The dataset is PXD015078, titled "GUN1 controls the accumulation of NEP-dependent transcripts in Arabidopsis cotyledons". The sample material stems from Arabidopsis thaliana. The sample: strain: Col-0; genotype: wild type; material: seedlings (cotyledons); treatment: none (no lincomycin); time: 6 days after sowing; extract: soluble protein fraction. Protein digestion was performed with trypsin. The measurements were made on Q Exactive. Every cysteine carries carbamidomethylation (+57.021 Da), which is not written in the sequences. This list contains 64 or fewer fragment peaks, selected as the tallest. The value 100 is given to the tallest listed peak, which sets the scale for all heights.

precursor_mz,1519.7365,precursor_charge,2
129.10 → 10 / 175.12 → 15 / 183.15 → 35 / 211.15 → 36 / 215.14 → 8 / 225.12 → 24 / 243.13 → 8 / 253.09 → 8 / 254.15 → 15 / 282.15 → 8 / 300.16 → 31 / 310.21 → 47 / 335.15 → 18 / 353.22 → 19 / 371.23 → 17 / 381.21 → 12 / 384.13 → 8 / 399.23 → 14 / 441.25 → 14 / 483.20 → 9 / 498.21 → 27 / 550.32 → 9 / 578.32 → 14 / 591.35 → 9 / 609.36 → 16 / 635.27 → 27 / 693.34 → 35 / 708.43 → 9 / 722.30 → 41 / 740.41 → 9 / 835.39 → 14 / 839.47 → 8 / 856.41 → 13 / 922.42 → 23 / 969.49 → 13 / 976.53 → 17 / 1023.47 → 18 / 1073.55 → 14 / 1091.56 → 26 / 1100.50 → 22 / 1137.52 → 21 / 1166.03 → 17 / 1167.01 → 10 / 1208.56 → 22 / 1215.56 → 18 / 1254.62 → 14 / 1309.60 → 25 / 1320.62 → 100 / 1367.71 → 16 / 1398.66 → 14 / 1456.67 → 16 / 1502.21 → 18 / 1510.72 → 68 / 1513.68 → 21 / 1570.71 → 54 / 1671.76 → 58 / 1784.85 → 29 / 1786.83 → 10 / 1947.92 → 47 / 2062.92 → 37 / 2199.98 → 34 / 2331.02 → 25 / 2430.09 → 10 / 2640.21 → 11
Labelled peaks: y23++ 1320.62; parent-H2O++ 1510.72; y15 1671.76; y14 1570.71; internal-VPI 310.21; y17 1947.92; y5 722.30; y18 2062.92; internal-PI 211.15; internal-PI-CO 183.15; internal-PIVMHD 693.34; y19 2199.98; b3 300.16; y16 1784.85; y3 498.21; y4 635.27; b10 1091.56; y11 1309.60; y20 2331.02; b2-H2O 225.12; y7 922.42; y19++ 1100.50; y10 1208.56; y9 1137.52; y13 1513.68; y21++ 1215.56; y2 335.15; y8 1023.47; y20++ 1166.03; a4 371.23; b9 976.53; b12 1367.71; y12 1456.67; b6 609.36; y1 175.12; internal-GVP 254.15; y25++ 1398.66; y6 835.39; b11 1254.62; b4 399.23; internal-PIVMH 578.32; internal-PIVM 441.25; b10-H2O 1073.55; b4-H2O 381.21; y21 2430.09; b7 708.43; internal-VMHD 483.20; b6-H2O 591.35; a2 215.14; internal-HD 253.09; b2 243.13; b3-H2O 282.15; internal-MHD 384.13; b8 839.47
Top candidate: ELGVPIVMHDYLTGGFTANTSLSHYCR
How sure: 0.99
Mods: only the fixed ones
Theoretical neutral mass: 3037.4426 Da
Precursor mass error: +5.2 ppm
Bonds covered: 24 of 26
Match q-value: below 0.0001
Species: Arabidopsis thaliana